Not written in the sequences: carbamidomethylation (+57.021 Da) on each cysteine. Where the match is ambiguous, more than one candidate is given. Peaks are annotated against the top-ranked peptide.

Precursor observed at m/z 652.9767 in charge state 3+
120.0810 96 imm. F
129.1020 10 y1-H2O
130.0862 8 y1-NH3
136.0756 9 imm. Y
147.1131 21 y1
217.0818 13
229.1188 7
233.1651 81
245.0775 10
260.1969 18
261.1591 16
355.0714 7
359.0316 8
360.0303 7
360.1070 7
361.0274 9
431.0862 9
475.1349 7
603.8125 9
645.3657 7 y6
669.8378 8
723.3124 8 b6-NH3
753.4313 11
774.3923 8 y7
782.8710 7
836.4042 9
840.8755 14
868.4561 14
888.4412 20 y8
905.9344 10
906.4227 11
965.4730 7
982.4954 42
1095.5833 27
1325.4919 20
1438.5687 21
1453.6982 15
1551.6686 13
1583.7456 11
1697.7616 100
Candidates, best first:
  YSDFQVSEINEQGEIAK (good)
Mods: none | Formula: C85H129N21O32 | Calculated mass: 1955.9113 Da | Explained intensity: 26% | Bond coverage: 4 of 16 | Precursor neutral mass: 1955.908 Da

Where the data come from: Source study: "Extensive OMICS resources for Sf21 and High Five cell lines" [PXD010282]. Organisms in this study: Spodoptera frugiperda and Trichoplusia ni. Sample conditions: strain: High Five; material: cells; extract: tryptic peptides, high pH reversed-phase prefractionated; method: MaxQuant Andromeda peak list, HCD FTMS. Protease for the digest: trypsin. These are deconvoluted peaks, so an ion of higher charge, the precursor included, can appear at its 1+ m/z.